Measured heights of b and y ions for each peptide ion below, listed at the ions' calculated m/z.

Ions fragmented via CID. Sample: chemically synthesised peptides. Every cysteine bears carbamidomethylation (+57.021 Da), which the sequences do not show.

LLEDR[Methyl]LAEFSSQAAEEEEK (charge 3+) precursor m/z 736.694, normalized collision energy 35
```text
227.175 (1) = b2
276.155 (11) = y2
356.218 (2) = b3
367.664 (1) = y6^2+
403.182 (1) = y7^2+
405.198 (21) = y3
413.245 (2) = b7^2+
467.212 (5) = y8^2+
471.245 (2) = b4
477.766 (9) = b8^2+
510.728 (9) = y9^2+
534.241 (56) = y4
551.301 (21) = b9^2+
554.244 (10) = y10^2+
594.817 (35) = b10^2+
627.778 (20) = y11^2+
638.333 (15) = b11^2+
641.362 (5) = b5
663.283 (61) = y5
692.299 (9) = y12^2+
702.362 (100) = b12^2+
727.818 (9) = y13^2+
754.446 (3) = b6
773.399 (57) = b14^2+
805.357 (91) = y7
825.483 (14) = b7
837.920 (60) = b15^2+
869.418 (1) = y15^2+
902.442 (47) = b16^2+
926.932 (2) = y16^2+
933.416 (29) = y8
954.525 (26) = b8
966.963 (16) = b17^2+
991.453 (21) = y17^2+
1020.448 (33) = y9
1031.484 (58) = b18^2+
1047.995 (2) = y18^2+
1101.594 (24) = b9
1107.480 (14) = y10
1188.626 (12) = b10
1254.548 (5) = y11
1275.658 (6) = b11
1383.591 (1) = y12
1403.717 (1) = b12
```

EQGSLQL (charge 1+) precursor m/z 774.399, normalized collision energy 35
```text
258.108 (4) = b2
260.160 (22) = y2
315.130 (4) = b3
373.245 (10) = y3
402.162 (2) = b4
460.277 (4) = y4
515.246 (54) = b5
517.298 (30) = y5
643.305 (100) = b6
645.357 (6) = y6
```

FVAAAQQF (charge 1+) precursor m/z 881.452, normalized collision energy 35
```text
294.145 (6) = y2
318.181 (3) = b3
389.218 (6) = b4
422.203 (15) = y3
460.255 (12) = b5
493.241 (10) = y4
564.278 (15) = y5
588.314 (48) = b6
635.315 (40) = y6
716.373 (100) = b7
734.383 (17) = y7
```

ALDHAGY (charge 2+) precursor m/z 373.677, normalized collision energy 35
```text
182.081 (32) = y1
185.128 (24) = b2
239.103 (5) = y2
300.155 (1) = b3
310.140 (2) = y3
338.158 (5) = y6^2+
437.214 (3) = b4
447.199 (3) = y4
508.251 (6) = b5
562.226 (100) = y5
565.273 (42) = b6
675.310 (6) = y6
```

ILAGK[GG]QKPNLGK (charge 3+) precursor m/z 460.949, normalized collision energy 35
```text
227.175 (8) = b2
542.317 (10) = y9^2+
577.836 (100) = y10^2+
634.378 (13) = y11^2+
```

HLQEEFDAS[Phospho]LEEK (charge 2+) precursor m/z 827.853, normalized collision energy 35
```text
251.150 (49) = b2
276.155 (11) = y2
379.209 (11) = b3
405.198 (10) = y3
436.176 (3) = y7^2+
450.198 (8) = b7^2+
485.717 (4) = b8^2+
508.251 (19) = b4
509.710 (8) = y8^2+
518.282 (29) = y4
569.216 (24) = b9^2+
574.231 (5) = y9^2+
637.294 (51) = b5
638.753 (20) = y10^2+
685.280 (34) = y5
702.782 (6) = y11^2+
754.801 (2) = b12^2+
756.318 (43) = y6
759.324 (8) = y12^2+
784.362 (74) = b6
871.344 (14) = y7
899.389 (100) = b7
970.427 (34) = b8
1018.413 (19) = y8
1147.455 (8) = y9
1250.509 (3) = b10
1276.498 (11) = y10
1379.552 (18) = b11
1404.557 (14) = y11
1508.594 (10) = b12
1517.641 (3) = y12
```

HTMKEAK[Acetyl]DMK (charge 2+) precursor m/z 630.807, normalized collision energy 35
```text
239.114 (35) = b2
278.153 (81) = y2
317.665 (7) = y5^2+
370.154 (6) = b3
393.180 (14) = y3
446.234 (3) = y7^2+
492.234 (17) = b8^2+
498.249 (16) = b4
511.754 (14) = y8^2+
557.755 (58) = b9^2+
562.278 (68) = y9^2+
563.286 (10) = y4
634.323 (2) = y5
698.329 (7) = b6
763.365 (23) = y6
868.435 (17) = b7
891.460 (24) = y7
983.461 (100) = b8
1022.501 (63) = y8
1114.502 (37) = b9
1123.549 (24) = y9
```

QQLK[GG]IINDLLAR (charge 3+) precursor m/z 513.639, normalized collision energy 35
```text
175.119 (3) = y1
246.156 (15) = y2
257.124 (2) = b2
294.179 (1) = y5^2+
351.201 (14) = y6^2+
359.240 (47) = y3
363.219 (2) = b5^2+
370.208 (3) = b3
407.743 (27) = y7^2+
419.761 (15) = b6^2+
464.285 (28) = y8^2+
472.324 (26) = y4
476.782 (5) = b7^2+
534.296 (3) = b8^2+
585.354 (10) = y9^2+
587.351 (38) = y5
590.838 (4) = b9^2+
612.346 (1) = b4
641.896 (18) = y10^2+
647.380 (2) = b10^2+
682.898 (2) = b11^2+
701.394 (100) = y6
725.430 (4) = b5
814.478 (11) = y7
838.515 (2) = b6
927.562 (3) = y8
```

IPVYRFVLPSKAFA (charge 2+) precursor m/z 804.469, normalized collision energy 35
```text
436.255 (2) = y4
523.287 (1) = y5
620.340 (31) = y6
629.377 (5) = b5
649.866 (2) = y11^2+
650.892 (10) = b11^2+
686.411 (54) = b12^2+
699.401 (1) = y12^2+
733.424 (11) = y7
747.927 (11) = y13^2+
759.945 (36) = b13^2+
776.445 (2) = b6
875.514 (35) = b7
979.561 (1) = y9
988.598 (100) = b8
1085.651 (2) = b9
1135.662 (1) = y10
1172.683 (6) = b10
1298.726 (2) = y11
1300.778 (4) = b11
1397.794 (1) = y12
```

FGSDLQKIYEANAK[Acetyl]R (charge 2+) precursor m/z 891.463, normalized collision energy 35
```text
345.224 (7) = y2
388.701 (7) = b7^2+
407.156 (8) = b4
416.262 (8) = y3
445.243 (1) = b8^2+
447.227 (2) = y7^2+
503.769 (3) = y8^2+
520.240 (8) = b5
530.305 (15) = y4
567.817 (4) = y9^2+
591.295 (1) = b10^2+
601.342 (55) = y5
626.814 (2) = b11^2+
631.846 (8) = y10^2+
648.299 (19) = b6
683.836 (2) = b12^2+
688.388 (26) = y11^2+
719.354 (3) = b13^2+
730.384 (40) = y6
745.902 (12) = y12^2+
776.394 (21) = b7
789.418 (12) = y13^2+
804.407 (2) = b14^2+
817.928 (5) = y14^2+
893.448 (3) = y7
1006.532 (100) = y8
1052.541 (21) = b9
1134.627 (67) = y9
1181.584 (19) = b10
1252.621 (11) = b11
1262.685 (27) = y10
1366.664 (5) = b12
1375.769 (6) = y11
1437.701 (5) = b13
1607.806 (6) = b14
1634.850 (2) = y14
```

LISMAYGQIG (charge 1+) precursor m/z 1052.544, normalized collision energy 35
```text
516.285 (2) = b5
537.267 (5) = y5
608.304 (3) = y6
679.348 (7) = b6
736.370 (3) = b7
739.344 (4) = y7
826.376 (7) = y8
864.428 (43) = b8
977.512 (100) = b9
```

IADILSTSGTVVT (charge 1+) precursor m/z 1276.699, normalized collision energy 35
```text
526.324 (3) = b5
613.356 (1) = b6
664.351 (3) = y7
714.403 (7) = b7
751.383 (7) = y8
801.435 (7) = b8
858.457 (9) = b9
864.467 (11) = y9
959.504 (11) = b10
977.551 (3) = y10
1058.573 (82) = b11
1092.578 (2) = y11
1157.641 (100) = b12
```